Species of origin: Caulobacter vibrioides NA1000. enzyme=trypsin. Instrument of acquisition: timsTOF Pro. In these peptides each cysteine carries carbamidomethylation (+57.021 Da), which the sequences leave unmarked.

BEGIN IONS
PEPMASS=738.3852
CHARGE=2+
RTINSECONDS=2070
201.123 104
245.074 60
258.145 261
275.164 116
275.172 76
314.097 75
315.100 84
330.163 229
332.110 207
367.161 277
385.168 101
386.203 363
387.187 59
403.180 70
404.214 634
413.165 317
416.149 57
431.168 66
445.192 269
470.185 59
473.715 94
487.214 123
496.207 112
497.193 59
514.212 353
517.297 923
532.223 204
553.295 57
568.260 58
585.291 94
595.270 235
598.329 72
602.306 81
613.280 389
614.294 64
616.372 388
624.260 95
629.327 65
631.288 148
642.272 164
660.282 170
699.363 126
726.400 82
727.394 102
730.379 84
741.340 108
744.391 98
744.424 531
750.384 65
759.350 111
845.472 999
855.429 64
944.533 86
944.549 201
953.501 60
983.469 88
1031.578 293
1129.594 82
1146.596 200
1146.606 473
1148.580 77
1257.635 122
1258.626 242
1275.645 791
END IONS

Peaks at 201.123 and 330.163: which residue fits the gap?
That is a gap of 129.040, so it matches glutamate (E) (residue mass 129.043).

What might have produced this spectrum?
TVEDSVTQVIEQK - 0.99

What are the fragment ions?
201.12 (b(2)+), 245.07 (int. ED), 258.15 (y(2)-NH3+), 275.17 (y(2)+), 314.10 (int. EDS-H2O), 330.16 (b(3)+), 332.11 (int. EDS), 386.20 (y(3)-H2O+), 387.19 (y(3)-NH3+), 403.18 (int. DSVT), 404.21 (y(3)+), 445.19 (b(4)+), 514.21 (b(5)-H2O+), 517.30 (y(4)+), 532.22 (b(5)+), 613.28 (b(6)-H2O+), 616.37 (y(5)+), 629.33 (y(11)-H2O++), 631.29 (b(6)+), 727.39 (y(6)-NH3+), 744.42 (y(6)+), 845.47 (y(7)+), 944.55 (y(8)+), 1031.58 (y(9)+), 1146.60 (y(10)+), 1257.64 (y(11)-H2O+), 1258.63 (y(11)-NH3+), 1275.65 (y(11)+)